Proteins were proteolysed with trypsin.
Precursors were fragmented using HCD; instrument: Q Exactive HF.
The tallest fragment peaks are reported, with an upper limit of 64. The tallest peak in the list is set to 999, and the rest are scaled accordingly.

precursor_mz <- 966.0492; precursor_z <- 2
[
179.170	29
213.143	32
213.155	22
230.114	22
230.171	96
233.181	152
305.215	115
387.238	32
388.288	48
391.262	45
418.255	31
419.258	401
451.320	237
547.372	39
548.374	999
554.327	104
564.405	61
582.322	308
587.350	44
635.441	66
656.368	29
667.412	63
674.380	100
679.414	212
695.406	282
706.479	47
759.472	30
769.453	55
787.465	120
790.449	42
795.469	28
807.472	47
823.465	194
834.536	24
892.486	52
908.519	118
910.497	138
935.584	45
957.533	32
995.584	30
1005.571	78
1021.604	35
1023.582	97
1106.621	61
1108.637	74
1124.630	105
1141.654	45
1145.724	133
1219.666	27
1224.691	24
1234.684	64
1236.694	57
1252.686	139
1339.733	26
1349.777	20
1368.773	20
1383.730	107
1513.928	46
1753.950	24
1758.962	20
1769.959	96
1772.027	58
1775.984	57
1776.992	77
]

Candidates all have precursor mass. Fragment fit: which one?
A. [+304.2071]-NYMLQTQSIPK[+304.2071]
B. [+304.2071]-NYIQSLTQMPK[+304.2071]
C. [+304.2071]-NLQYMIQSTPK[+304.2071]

Option B. b and y ions matched: 6 for A, 18 for B and 6 for C.

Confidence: high
Annotated peaks: 451.320 y1+, 548.374 y2+, 679.414 y3+, 807.472 y4+, 908.519 y5+, 1021.604 y6+, 1108.637 y7+, 1236.694 y8+, 1349.777 y9+, 419.258 b1+, 582.322 b2+, 695.406 b3+, 823.465 b4+, 910.497 b5+, 1023.582 b6+, 1124.630 b7+, 1252.686 b8+, 1383.730 b9+, 790.449 y4-NH3+, 1219.666 y8-NH3+, 892.486 b5-H2O+, 1005.571 b6-H2O+, 1106.621 b7-H2O+, 1234.684 b8-H2O+, 391.262 a1+, 554.327 a2+, 667.412 a3+, 795.469 a4+, 995.584 a6+, 1224.691 a8+, 957.533 precursor-NH3++, 230.114 internal TQ, 305.215 intact tag
Another precursor seems to contribute: [+304.2071]-NPASLPLTQAALK[+304.2071] (2+, m/z 966.60): 564.405 y2+, 587.350 b3+, 635.441 y3+, 674.380 b4+, 706.479 y4+, 787.465 b5+, 834.536 y5+, 935.584 y6+, 1145.724 y8+, 1513.928 y12+